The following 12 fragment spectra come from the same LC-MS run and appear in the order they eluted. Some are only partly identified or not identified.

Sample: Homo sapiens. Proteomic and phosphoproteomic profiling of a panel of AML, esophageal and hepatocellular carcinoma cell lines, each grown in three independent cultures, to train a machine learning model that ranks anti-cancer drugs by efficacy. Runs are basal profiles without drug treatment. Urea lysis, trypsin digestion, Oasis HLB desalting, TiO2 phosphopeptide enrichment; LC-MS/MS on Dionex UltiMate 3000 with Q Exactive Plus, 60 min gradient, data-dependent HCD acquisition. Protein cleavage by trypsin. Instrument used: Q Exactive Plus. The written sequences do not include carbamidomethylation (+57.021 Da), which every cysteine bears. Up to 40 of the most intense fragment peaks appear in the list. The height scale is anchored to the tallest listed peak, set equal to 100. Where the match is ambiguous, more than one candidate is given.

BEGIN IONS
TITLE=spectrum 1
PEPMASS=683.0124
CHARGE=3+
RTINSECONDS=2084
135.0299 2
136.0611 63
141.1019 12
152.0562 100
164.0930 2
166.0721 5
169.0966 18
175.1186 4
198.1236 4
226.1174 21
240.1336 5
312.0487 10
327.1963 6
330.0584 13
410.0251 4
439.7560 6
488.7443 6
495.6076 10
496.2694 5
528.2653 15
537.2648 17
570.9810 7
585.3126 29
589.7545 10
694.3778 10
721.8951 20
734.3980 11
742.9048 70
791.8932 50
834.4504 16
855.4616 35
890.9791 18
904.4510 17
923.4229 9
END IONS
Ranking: {"APAPQPPSLPDRS[Phospho]PRPQR": "good"}
Taxon: Homo sapiens | Observed mass: 2046.015 Da
Assignments: 141.1019 is a2+; 169.0966 is b2+; 175.1186 is y1+; 198.1236 is int(PQ-CO); 226.1174 is int(PQ); 240.1336 is b3+; 327.1963 is y5++; 439.7560 is y7-H3PO4++; 488.7443 is y7++; 694.3778 is y12-H3PO4++; 742.9048 is y13-H3PO4++; 791.8932 is y13++; 855.4616 is y15-H3PO4++; 890.9791 is y16-H3PO4++; 904.4510 is y15++

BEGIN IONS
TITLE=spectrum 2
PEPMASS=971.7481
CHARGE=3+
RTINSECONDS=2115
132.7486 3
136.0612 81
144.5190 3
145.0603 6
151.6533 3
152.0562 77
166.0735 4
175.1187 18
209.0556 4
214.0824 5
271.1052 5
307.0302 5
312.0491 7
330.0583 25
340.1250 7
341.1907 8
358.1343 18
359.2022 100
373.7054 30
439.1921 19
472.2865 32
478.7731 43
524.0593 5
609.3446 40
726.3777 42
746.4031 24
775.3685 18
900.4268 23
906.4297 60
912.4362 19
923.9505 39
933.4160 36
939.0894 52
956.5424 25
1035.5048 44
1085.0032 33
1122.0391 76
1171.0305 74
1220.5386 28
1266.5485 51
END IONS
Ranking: none found
Observed mass: 2912.222 Da

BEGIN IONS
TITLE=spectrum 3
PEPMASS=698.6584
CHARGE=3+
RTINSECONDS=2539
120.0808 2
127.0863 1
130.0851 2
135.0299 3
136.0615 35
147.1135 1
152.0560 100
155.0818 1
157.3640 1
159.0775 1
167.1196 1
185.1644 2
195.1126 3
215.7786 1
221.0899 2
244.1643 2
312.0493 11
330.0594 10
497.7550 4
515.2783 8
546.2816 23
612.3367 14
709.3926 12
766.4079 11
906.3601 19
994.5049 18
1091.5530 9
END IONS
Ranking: {"VPASETS[Phospho]PGPPPMGPPPPSSK": "fair", "VPASET[Phospho]SPGPPPMGPPPPSSK": "speculative", "VPAS[Phospho]ETSPGPPPMGPPPPSSK": "speculative"}
Taxon: Homo sapiens | Observed mass: 2092.953 Da
Assignments (first sequence): 127.0863 is int(PG-CO); 130.0851 is y1-NH3+; 147.1135 is y1+; 155.0818 is int(PG); 159.0775 is int(AS); 167.1196 is int(PP-CO); 195.1126 is int(PP); 497.7550 is y10++; 515.2783 is y5+; 546.2816 is y11++; 612.3367 is y6+; 709.3926 is y7+; 766.4079 is y8+; 906.3601 is b9+; 994.5049 is y10+; 1091.5530 is y11+

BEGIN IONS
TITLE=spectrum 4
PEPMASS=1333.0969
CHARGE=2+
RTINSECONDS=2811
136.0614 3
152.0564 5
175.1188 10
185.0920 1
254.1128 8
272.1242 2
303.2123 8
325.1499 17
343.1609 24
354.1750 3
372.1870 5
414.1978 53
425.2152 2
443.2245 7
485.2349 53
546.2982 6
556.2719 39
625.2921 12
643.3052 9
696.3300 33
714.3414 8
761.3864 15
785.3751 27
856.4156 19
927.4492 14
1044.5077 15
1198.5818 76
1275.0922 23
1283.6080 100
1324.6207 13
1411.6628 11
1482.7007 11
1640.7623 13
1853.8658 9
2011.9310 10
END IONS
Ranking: {"[Acetyl]-AASAAAASAAAASAASGS[Phospho]PGPGEGSAGGEKR": "good"}
Taxon: Homo sapiens | Observed mass: 2664.179 Da
Assignments: 175.1188 is y1+; 185.0920 is b2+; 254.1128 is b3-H2O+; 272.1242 is b3+; 303.2123 is y2+; 325.1499 is b4-H2O+; 343.1609 is b4+; 372.1870 is int(GGEK); 414.1978 is b5+; 485.2349 is b6+; 546.2982 is y5+; 556.2719 is b7+; 625.2921 is b8-H2O+; 643.3052 is b8+; 696.3300 is b9-H2O+; 714.3414 is b9+; 761.3864 is y8+; 785.3751 is b10+; 856.4156 is b11+; 927.4492 is b12+; 1044.5077 is y11+; 1198.5818 is y13+; 1324.6207 is y15-H3PO4+; 1411.6628 is y16-H3PO4+; 1482.7007 is y17-H3PO4+; 1640.7623 is y19-H3PO4+; 1853.8658 is y22-H3PO4+; 2011.9310 is y24-H3PO4+

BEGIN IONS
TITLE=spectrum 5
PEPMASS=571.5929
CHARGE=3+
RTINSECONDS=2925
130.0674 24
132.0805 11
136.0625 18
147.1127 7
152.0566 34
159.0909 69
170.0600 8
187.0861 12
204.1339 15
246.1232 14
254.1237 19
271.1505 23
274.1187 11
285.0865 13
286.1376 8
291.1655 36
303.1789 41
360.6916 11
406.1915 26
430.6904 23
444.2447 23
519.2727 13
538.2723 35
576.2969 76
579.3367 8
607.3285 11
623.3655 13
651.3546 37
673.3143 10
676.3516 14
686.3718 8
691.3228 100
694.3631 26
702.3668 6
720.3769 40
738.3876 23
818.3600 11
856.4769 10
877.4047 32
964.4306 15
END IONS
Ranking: {"NRPTS[Phospho]ISWDGLDSGK": "tentative", "NRPT[Phospho]SISWDGLDSGK": "tentative"}
Taxon: Homo sapiens | Observed mass: 1711.757 Da
Assignments (first sequence): 147.1127 is y1+; 159.0909 is immonium W; 204.1339 is y2+; 246.1232 is int(SW-CO); 254.1237 is b2-NH3+; 271.1505 is b2+; 274.1187 is int(SW); 286.1376 is int(DGL); 291.1655 is y3+; 406.1915 is y4+; 430.6904 is y8-NH3++; 519.2727 is y5+; 538.2723 is b5-H3PO4+; 576.2969 is y6+; 651.3546 is b6-H3PO4+; 673.3143 is y7-H2O+; 691.3228 is y7+; 738.3876 is b7-H3PO4+; 818.3600 is b7-H2O+; 877.4047 is y8+; 964.4306 is y9+

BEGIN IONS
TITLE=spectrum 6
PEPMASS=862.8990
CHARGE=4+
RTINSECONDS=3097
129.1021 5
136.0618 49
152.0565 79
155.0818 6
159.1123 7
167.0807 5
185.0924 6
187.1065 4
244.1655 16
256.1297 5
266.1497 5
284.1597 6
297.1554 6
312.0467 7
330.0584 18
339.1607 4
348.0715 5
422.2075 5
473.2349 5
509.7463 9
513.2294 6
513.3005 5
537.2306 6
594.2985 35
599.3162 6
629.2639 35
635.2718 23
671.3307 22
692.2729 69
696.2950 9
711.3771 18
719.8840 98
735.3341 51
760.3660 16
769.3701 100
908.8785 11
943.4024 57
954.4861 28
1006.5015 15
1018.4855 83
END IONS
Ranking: no peptide assigned
Observed mass: 3447.567 Da

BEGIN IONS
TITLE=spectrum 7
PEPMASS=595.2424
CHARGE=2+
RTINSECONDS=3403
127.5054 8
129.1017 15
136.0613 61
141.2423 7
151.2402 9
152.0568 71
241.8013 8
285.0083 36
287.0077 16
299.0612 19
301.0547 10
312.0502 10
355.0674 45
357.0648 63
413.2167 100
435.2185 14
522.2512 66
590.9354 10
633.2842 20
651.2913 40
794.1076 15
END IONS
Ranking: {"[Gln->pyro-Glu]-QFS[Phospho]LESGSSGK": "good"}
Taxon: Homo sapiens | Observed mass: 1188.470 Da
Assignments: 129.1017 is y1-H2O+; 435.2185 is y5+; 522.2512 is y6+; 633.2842 is y7-H2O+; 651.2913 is y7+

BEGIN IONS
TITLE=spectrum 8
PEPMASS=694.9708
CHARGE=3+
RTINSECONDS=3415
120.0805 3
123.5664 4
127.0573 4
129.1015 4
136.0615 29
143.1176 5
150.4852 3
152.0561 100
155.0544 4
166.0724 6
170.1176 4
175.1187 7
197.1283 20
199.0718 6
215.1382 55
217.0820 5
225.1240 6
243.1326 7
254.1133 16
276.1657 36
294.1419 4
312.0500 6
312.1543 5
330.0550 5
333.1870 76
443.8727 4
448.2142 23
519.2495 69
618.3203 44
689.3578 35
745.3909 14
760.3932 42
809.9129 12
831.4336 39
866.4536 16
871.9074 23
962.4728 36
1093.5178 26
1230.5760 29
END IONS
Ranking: {"ELSES[Phospho]QVHMMAAAVADGTR": "tentative", "ELS[Phospho]ESQVHMMAAAVADGTR": "tentative"}
Taxon: Homo sapiens | Observed mass: 2081.891 Da
Assignments (first sequence): 175.1187 is y1+; 199.0718 is int(SE-H2O); 215.1382 is a2+; 217.0820 is int(SE); 225.1240 is b2-H2O+; 243.1326 is b2+; 276.1657 is y2+; 312.1543 is b3-H2O+; 333.1870 is y3+; 448.2142 is y4+; 519.2495 is y5+; 618.3203 is y6+; 689.3578 is y7+; 760.3932 is y8+; 831.4336 is y9+; 871.9074 is y17-H3PO4++; 962.4728 is y10+; 1093.5178 is y11+; 1230.5760 is y12+

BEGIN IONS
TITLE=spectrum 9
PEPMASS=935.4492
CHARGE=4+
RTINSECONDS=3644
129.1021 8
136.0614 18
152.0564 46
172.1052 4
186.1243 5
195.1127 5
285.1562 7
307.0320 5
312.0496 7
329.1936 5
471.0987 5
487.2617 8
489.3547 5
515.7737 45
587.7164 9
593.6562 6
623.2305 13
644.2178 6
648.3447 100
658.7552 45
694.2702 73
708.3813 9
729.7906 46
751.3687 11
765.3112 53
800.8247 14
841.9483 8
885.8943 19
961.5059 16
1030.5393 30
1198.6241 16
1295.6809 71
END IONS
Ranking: none found
Observed mass: 3737.768 Da

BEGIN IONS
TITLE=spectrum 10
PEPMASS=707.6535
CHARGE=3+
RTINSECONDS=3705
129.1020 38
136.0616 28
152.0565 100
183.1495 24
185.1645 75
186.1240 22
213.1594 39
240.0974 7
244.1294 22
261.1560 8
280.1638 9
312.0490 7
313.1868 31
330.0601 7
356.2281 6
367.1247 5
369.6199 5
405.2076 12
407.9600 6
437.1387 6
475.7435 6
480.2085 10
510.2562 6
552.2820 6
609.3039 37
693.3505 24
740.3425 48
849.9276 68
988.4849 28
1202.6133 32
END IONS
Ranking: {"LGGKPSS[Phospho]PSLS[Phospho]PLMGFGSNK": "tentative", "LGGKPS[Phospho]SPSLS[Phospho]PLMGFGSNK": "speculative", "LGGKPSSPS[Phospho]LS[Phospho]PLMGFGSNK": "speculative"}
Observed mass: 2119.939 Da
Assignments (first sequence): 129.1020 is y1-H2O+; 244.1294 is y2-NH3+; 261.1560 is y2+; 313.1868 is int(KPS); 356.2281 is b4+; 405.2076 is y4+; 475.7435 is y9++; 510.2562 is y10-H3PO4++; 552.2820 is y5+; 609.3039 is y6+; 740.3425 is y7+

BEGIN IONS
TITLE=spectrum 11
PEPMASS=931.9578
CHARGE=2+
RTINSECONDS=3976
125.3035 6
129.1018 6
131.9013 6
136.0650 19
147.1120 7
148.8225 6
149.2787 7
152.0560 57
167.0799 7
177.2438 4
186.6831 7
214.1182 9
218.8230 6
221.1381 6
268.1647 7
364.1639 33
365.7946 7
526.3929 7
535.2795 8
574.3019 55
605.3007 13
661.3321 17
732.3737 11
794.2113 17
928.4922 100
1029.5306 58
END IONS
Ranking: not identified
Observed mass: 1861.901 Da

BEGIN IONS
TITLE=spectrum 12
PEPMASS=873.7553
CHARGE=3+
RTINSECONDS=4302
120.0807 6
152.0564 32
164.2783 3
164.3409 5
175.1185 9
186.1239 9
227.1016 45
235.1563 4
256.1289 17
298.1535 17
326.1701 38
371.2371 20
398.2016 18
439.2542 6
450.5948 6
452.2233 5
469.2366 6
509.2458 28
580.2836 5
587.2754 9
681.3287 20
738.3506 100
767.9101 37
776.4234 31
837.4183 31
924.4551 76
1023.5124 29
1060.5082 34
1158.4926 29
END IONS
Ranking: {"TLCGT[Phospho]PTYLAPEVLVSVGTAGYNR": "tentative", "T[Phospho]LCGTPTYLAPEVLVSVGTAGYNR": "speculative", "TLCGTPT[Phospho]YLAPEVLVSVGTAGYNR": "speculative"}
Taxon: Homo sapiens | Observed mass: 2618.244 Da
Assignments (first sequence): 175.1185 is y1+; 227.1016 is int(PE); 326.1701 is int(PEV); 439.2542 is int(PEVL); 452.2233 is y3+; 509.2458 is y4+; 580.2836 is y5+; 681.3287 is y6+; 738.3506 is y7+; 837.4183 is y8+; 924.4551 is y9+; 1023.5124 is y10+; 1060.5082 is b10-H3PO4+; 1158.4926 is b10+